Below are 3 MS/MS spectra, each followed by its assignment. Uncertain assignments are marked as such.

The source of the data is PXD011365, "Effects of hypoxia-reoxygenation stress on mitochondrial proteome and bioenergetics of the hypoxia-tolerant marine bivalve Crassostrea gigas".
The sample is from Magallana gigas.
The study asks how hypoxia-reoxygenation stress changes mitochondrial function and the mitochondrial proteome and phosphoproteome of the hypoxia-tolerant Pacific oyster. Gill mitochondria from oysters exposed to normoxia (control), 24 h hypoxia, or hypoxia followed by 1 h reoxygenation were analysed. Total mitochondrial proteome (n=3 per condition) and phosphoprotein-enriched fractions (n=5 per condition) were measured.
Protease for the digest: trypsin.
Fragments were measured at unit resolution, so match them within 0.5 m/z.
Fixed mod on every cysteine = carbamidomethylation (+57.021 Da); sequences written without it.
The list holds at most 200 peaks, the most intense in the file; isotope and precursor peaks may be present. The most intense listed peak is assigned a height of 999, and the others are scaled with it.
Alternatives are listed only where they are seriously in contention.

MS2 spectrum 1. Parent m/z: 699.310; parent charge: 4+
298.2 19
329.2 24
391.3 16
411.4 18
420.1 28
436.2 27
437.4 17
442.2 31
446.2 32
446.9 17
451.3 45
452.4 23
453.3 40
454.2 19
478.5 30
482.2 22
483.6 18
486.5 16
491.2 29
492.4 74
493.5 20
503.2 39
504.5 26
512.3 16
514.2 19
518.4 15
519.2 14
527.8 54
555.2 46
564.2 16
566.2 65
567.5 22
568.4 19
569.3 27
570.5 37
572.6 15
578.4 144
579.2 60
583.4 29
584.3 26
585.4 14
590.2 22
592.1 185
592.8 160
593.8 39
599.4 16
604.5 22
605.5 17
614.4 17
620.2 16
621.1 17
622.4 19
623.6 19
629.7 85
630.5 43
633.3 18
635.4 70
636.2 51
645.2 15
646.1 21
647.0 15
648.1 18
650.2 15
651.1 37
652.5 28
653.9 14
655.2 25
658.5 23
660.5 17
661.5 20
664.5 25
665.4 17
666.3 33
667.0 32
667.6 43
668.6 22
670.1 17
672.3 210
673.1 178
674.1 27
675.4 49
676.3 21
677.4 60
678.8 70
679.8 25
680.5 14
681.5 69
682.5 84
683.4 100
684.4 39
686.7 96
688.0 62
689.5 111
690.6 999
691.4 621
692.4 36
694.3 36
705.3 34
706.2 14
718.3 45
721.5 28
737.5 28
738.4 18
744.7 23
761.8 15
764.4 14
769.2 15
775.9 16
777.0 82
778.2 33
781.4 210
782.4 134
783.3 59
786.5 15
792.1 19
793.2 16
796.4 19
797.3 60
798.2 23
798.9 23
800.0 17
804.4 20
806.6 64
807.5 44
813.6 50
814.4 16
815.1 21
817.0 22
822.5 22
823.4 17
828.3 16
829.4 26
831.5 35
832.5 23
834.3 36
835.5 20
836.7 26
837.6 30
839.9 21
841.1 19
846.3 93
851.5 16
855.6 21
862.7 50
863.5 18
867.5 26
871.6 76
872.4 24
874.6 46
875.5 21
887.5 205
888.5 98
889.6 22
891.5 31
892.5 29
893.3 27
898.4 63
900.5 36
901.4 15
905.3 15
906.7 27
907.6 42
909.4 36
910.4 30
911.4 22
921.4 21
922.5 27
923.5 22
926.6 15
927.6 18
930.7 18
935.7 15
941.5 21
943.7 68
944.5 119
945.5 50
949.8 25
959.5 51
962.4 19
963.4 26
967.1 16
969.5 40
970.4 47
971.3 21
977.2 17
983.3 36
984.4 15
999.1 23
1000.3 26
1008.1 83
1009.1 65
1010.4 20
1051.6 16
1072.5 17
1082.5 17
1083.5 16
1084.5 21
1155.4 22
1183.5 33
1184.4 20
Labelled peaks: none made
Potential peptides: unassigned

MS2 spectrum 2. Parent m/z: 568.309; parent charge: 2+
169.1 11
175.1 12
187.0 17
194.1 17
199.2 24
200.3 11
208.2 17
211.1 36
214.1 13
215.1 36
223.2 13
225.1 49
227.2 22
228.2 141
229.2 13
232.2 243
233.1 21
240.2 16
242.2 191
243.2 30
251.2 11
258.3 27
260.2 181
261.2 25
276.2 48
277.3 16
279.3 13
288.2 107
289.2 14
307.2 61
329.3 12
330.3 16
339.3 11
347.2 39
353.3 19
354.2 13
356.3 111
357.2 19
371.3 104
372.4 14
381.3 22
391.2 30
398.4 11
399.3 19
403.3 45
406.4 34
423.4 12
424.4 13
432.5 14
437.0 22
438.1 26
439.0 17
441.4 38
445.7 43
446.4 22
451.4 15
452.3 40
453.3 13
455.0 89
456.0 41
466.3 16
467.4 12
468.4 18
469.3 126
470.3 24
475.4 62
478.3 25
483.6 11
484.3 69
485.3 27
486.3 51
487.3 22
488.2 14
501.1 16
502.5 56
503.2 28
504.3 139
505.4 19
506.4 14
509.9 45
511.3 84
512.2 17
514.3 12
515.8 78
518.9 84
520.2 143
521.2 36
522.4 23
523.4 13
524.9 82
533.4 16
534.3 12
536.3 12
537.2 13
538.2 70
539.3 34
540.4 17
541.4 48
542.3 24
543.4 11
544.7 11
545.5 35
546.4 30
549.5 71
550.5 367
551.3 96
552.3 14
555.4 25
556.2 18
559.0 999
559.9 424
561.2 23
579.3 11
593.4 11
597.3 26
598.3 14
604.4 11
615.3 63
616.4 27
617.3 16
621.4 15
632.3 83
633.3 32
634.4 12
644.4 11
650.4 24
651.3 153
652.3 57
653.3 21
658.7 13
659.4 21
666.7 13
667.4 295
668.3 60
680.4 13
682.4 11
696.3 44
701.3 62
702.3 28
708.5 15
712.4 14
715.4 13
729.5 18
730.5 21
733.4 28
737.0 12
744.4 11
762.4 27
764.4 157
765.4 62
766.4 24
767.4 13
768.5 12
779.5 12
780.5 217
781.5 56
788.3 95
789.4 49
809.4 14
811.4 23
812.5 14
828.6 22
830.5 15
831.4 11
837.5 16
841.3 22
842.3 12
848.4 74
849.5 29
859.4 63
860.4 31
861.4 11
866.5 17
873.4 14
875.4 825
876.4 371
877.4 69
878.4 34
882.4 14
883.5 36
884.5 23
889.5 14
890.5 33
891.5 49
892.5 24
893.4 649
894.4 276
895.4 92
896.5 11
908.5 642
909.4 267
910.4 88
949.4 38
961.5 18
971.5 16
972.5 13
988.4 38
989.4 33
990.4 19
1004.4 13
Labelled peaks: 276.2 (y2) | 780.5 (y6) | 893.4 (y7) | 356.3 (b3) | 484.3 (b4) | 762.4 (y6-H2O) | 225.1 (b2-H2O) | 215.1 (a2) | 559.0 (parent-H2O 2+) | 357.2 (b3 M+1) | 485.3 (b4 M+1) | 781.5 (y6 M+1) | 894.4 (y7 M+1)
Potential peptides:
#1 LELQTQFTR - 55%
#2 KLELEDM[+15.9949]IK with an M+1 precursor - 5%
#3 none of these - 40%
The evidence is split between these peptides.

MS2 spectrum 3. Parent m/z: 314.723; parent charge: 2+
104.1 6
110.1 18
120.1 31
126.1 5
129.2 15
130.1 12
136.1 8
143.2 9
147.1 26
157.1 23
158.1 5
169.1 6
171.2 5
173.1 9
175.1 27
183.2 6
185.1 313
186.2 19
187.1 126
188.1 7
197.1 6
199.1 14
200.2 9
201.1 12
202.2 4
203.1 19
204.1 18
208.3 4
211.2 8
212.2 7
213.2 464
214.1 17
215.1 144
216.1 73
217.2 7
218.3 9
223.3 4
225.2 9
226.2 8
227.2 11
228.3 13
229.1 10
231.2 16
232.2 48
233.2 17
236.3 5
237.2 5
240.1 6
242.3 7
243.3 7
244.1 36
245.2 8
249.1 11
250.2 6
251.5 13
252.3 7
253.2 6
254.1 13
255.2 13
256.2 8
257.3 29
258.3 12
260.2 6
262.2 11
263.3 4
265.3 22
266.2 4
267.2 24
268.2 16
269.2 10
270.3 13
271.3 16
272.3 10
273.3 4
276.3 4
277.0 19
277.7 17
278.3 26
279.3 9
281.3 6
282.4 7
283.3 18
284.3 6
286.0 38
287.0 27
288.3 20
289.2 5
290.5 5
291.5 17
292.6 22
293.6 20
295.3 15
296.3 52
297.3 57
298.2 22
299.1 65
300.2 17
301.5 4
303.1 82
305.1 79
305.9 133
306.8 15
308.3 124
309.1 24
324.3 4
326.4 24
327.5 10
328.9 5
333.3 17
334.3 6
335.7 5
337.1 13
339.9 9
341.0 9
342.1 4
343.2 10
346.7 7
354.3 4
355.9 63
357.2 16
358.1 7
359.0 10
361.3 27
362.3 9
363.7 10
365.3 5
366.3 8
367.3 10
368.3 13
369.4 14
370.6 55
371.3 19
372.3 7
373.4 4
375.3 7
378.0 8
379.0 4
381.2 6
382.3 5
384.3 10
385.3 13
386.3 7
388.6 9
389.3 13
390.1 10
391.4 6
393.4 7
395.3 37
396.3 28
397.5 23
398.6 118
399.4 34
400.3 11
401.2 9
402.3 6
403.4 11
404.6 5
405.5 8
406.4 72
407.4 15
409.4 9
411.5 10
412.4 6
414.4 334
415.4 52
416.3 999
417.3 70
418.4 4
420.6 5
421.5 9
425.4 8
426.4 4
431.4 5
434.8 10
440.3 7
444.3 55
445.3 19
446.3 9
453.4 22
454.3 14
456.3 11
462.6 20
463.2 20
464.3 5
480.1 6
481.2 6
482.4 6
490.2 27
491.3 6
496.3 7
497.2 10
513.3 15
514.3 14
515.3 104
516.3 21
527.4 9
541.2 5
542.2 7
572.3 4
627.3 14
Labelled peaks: none made
Potential peptides: not identified